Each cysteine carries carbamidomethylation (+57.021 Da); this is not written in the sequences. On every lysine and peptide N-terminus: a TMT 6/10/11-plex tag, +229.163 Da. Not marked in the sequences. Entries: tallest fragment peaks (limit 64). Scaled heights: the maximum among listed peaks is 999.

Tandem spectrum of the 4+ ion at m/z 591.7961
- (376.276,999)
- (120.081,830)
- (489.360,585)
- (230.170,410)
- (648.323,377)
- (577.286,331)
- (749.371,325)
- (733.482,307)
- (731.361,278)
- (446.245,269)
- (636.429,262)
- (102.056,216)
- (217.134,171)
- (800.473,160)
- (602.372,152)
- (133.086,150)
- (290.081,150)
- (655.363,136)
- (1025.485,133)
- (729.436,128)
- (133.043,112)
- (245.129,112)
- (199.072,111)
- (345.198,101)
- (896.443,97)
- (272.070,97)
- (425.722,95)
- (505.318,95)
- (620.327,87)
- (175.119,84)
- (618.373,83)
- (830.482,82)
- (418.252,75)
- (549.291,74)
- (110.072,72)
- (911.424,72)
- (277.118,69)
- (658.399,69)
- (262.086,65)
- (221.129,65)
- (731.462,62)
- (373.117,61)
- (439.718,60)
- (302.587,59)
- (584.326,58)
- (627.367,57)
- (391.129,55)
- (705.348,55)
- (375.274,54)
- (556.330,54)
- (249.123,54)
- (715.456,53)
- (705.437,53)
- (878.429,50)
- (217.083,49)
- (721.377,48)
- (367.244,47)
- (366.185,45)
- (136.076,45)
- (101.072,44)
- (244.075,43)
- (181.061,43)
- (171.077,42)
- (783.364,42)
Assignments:
  376.276 y1
  489.360 y2
  636.429 y3
  733.482 y4
  367.244 y4^2+
  345.198 b1
  446.245 b2
  577.286 b3
  648.323 b4
  749.371 b5
  896.443 b6
  1025.485 b7
  731.361 b5-H2O
  878.429 b6-H2O
  418.252 a2
  549.291 a3
  620.327 a4
  721.377 a5
  199.072 internal SE-H2O
  217.083 internal SE
  217.134 internal PF-CO
  221.129 internal TF-CO
  245.129 internal PF
  249.123 internal TF
  262.086 internal EC-CO
  272.070 internal EC-H2O
  277.118 internal FE
  290.081 internal EC
  373.117 internal CET-H2O
  391.129 internal CET
  102.056 imm E
  120.081 imm F
  133.043 imm C(cam)
  230.170 whole tag
Proposed sequence: DTMATFECETSEPFIK
Chance of being right: 99%
Competing matches: none
Modifications: only the fixed ones
Molecular formula: C98[13C]8H164N20[15N]2O34S2
Calculated monoisotopic mass: 2363.1431 Da
Precursor error: +5.2 ppm
Backbone bonds with an ion: 11 of 15
Precursor neutral mass: 2363.155 Da
Probable second peptide in the scan: VLSEAAISASLEK, 3+, precursor 592.69. Ions: y2 505.318, b4 658.399, y4 705.437, b5 729.436, b6 800.473

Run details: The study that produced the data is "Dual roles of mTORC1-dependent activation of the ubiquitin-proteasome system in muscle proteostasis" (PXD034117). The sample comes from Mus musculus. Experimental condition: material: skeletal muscle. The protein sample was treated with trypsin for digestion. For these measurements the instrument was Q Exactive HF.